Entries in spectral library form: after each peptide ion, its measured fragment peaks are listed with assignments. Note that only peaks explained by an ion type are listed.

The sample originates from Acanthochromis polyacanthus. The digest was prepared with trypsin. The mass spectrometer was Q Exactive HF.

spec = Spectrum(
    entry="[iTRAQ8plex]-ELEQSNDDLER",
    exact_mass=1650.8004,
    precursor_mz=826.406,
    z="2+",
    peak_list={102.06: (6, "E immonium"), 112.09: (9, "R-NH3 immonium"), 158.09: (9, "y1-NH3"), 175.12: (100, "y1"), 287.14: (9, "y2-NH3"), 304.16: (6, "y2"), 305.21: (17, "tag ion"), 406.26: (9, "a1"), 417.25: (69, "y3"), 434.25: (97, "b1"), 519.34: (7, "a2"), 532.27: (46, "y4"), 547.34: (25, "b2"), 676.38: (26, "b3"), 804.44: (15, "b4"), 848.37: (17, "y7"), 976.43: (14, "y8"), 1105.48: (22, "y9"), 1120.54: (12, "b7"), 1218.56: (45, "y10"), 1235.56: (17, "b8")}
)
Estimated probability: 0.99